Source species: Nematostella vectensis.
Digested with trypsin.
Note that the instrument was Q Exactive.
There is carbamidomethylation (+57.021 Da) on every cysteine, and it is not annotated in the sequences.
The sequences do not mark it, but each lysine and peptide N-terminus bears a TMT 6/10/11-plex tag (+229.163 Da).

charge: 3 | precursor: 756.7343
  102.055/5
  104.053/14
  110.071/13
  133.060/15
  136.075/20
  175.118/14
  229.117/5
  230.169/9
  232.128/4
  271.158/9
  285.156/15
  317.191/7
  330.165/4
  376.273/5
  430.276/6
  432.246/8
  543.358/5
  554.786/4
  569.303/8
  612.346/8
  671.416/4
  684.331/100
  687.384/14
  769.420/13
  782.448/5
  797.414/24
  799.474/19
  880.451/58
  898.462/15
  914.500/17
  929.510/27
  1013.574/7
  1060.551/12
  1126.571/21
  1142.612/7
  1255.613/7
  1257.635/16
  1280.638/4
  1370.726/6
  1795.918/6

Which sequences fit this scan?
MAHDLTIDEVDQQILAAR
ID confidence: secure

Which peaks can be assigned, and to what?
175.118,y1
317.191,y3
430.276,y4
543.358,y5
671.416,y6
799.474,y7
914.500,y8
1013.574,y9
1142.612,y10
1257.635,y11
1370.726,y12
432.246,b2
569.303,b3
285.156,b3^2
684.331,b4
797.414,b5
898.462,b6
1126.571,b8
1255.613,b9
782.448,y7-17
880.451,b6-18
554.786,b8-18^2
769.420,a5
229.117,internal DL
330.165,internal DLT
102.055,immonium E
104.053,immonium M
110.071,immonium H
230.169,intact tag

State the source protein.
SAM domain-containing protein (NEMVEDRAFT_v1g31023, A7RFY6), residues 335 to 352.

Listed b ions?
b2, b3, b4, b5, b6, b8 and b9.